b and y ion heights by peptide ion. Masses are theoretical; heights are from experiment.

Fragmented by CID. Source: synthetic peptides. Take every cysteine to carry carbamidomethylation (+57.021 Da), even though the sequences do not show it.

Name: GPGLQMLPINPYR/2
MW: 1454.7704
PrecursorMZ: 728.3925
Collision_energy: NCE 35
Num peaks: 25
212.103 1 b3
325.187 3 b4
338.182 1 y2
380.211 1 y6^2
435.235 13 y3
453.246 5 b5
502.273 1 y8^2
549.278 9 y4
566.303 3 y9^2
584.286 9 b6
622.845 1 y10^2
651.355 1 y11^2
662.362 4 y5
697.370 36 b7
759.415 100 y6
794.423 1 b8
872.499 27 y7
907.507 5 b9
1003.539 30 y8
1021.550 4 b10
1118.603 1 b11
1131.598 21 y9
1244.682 1 y10
1281.666 2 b12
1301.703 2 y11

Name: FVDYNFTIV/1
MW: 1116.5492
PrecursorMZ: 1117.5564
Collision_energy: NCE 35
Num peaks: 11
332.218 1 y3
362.171 2 b3
479.286 1 y4
525.234 1 b4
593.329 3 y5
639.277 12 b5
756.393 1 y6
786.346 21 b6
871.420 1 y7
887.393 21 b7
1000.477 100 b8

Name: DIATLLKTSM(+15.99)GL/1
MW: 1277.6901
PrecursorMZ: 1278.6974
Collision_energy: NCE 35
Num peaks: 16
401.203 4 b4
423.191 2 y4
514.287 18 b5
524.238 2 y5
627.371 47 b6
652.333 42 y6
755.466 11 b7
765.417 29 y7
856.514 100 b8
878.502 13 y8
943.546 30 b9
979.549 18 y9
1050.586 19 y10
1090.581 31 b10
1147.603 21 b11
1163.670 36 y11

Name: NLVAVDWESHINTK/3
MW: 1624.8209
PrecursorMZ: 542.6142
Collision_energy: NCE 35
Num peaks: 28
228.134 11 b2
238.147 1 y4^2
248.160 1 y2
306.677 1 y5^2
327.203 12 b3
350.193 1 y6^2
362.203 1 y3
398.240 2 b4
475.287 1 y4
497.308 1 b5
507.754 4 y8^2
565.267 3 y9^2
576.278 1 b10^2
612.335 1 b6
612.346 1 y5
614.801 9 y10^2
632.820 1 b11^2
650.320 69 y11^2
699.854 100 y12^2
740.365 1 b13^2
756.396 1 y13^2
798.414 1 b7
828.421 1 y7
927.457 1 b8
1014.489 1 b9
1014.500 1 y8
1129.527 1 y9
1151.548 1 b10

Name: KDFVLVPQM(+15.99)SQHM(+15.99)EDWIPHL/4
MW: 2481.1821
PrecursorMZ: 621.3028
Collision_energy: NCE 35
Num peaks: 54
196.102 1 b3^2
240.152 1 y4^2
244.129 1 b2
269.161 1 y2
302.179 1 b5^2
333.192 1 y5^2
351.713 3 b6^2
366.214 2 y3
390.706 1 y6^2
391.198 1 b3
398.518 1 y9^3
400.239 1 b7^2
441.205 1 y10^3
455.227 1 y7^2
464.269 1 b8^2
470.215 1 y11^3
476.243 1 b12^3
479.298 1 y4
490.266 2 b4
519.227 1 y12^3
525.255 1 b13^3
537.786 2 b9^2
568.269 2 b14^3
581.302 1 b10^2
594.264 100 y14^3
597.274 2 y9^2
603.350 18 b5
627.287 1 y15^3
645.332 1 b11^2
661.303 1 y10^2
664.982 2 y16^3
665.377 2 y5
668.638 1 b16^3
698.005 1 y17^3
702.419 33 b6
704.819 4 y11^2
706.333 1 b17^3
738.683 1 b18^3
778.337 6 y12^2
780.404 1 y6
784.370 7 b19^3
785.370 2 y19^3
787.379 1 b13^2
799.471 1 b7
842.366 1 y13^2
890.893 30 y14^2
927.530 1 b8
996.969 1 y16^2
1002.453 1 b16^2
1046.503 1 y17^2
1056.482 1 y8
1074.565 1 b9
1120.037 1 y18^2
1193.541 1 y9